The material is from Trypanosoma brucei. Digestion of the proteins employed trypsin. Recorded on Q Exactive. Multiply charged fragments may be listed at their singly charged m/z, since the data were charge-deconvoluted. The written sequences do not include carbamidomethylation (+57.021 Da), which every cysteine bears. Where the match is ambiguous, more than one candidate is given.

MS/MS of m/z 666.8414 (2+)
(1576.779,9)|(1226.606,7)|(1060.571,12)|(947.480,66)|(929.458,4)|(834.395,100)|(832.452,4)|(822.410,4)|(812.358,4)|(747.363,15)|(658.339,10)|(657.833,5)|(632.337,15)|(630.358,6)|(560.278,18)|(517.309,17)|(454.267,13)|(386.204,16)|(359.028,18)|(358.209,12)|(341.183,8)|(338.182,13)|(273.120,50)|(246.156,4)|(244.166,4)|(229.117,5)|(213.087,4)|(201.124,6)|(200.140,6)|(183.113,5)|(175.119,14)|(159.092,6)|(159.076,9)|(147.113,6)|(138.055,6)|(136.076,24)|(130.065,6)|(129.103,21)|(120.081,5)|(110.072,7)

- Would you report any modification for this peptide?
  No modifications to list.

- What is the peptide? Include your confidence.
  TGNLLSDDTQIR [secure]

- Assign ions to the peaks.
  y1 175.119, y4 517.309, y5 632.337, y6 747.363, y7 834.395, y8 947.480, y9 1060.571, b2 159.076, b3 273.120, b4 386.204, a4 358.209, p-H2O 2+ 657.833, int. LS-H2O 183.113, int. LS 201.124

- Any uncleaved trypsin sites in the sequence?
  No missed cleavages.

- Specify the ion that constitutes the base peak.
  The ion observed at m/z 834.395 is y7. It represents the last 7 residues (SDDTQIR), charge 1+.

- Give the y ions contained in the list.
  y1, y4, y5, y6, y7, y8 and y9.

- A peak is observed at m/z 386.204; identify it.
  The peak at m/z 386.204 comes from b4, that is, the first 4 residues (TGNL), charge 1+.